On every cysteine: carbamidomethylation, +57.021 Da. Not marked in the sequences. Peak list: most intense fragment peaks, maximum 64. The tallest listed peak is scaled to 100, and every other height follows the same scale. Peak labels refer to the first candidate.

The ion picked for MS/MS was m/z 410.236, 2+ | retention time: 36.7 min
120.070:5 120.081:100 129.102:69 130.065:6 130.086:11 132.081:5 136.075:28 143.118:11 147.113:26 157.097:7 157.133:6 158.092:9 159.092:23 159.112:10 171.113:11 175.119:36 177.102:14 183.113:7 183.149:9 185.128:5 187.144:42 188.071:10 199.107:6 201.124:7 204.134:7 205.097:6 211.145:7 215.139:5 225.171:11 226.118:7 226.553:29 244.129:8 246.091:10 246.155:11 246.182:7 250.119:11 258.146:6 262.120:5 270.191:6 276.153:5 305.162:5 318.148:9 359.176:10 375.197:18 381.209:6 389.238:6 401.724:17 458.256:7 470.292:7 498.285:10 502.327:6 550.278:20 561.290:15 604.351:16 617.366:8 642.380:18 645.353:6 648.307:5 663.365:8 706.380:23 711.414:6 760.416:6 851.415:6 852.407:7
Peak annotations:
147.113 y1
276.153 y2
389.238 y3
502.327 y4
706.380 y6
171.113 b2
318.148 b3
129.102 y1-18
130.086 y1-17
258.146 y2-18
642.380 y6-64
143.118 a2
401.724 precursor-17^2
Proposed peptide: LGM[+15.9949]LLEK
Confidence: very strong, 99%
Modifications: oxidation on M3
Chemical formula: C36H66N8O11S
Theoretical neutral mass: 818.4572 Da
Matched intensity: 26%
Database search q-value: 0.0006
Protein: ATPase (CBS1_08875, A0ABX5QVJ1)
Order not shown by the fragments: none

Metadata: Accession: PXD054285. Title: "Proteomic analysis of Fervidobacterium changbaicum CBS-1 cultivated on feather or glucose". Species sampled: Fervidobacterium changbaicum. The sample: strain: CBS-1; genome: CP026721. Digested with trypsin. MS used: Orbitrap Exploris 480.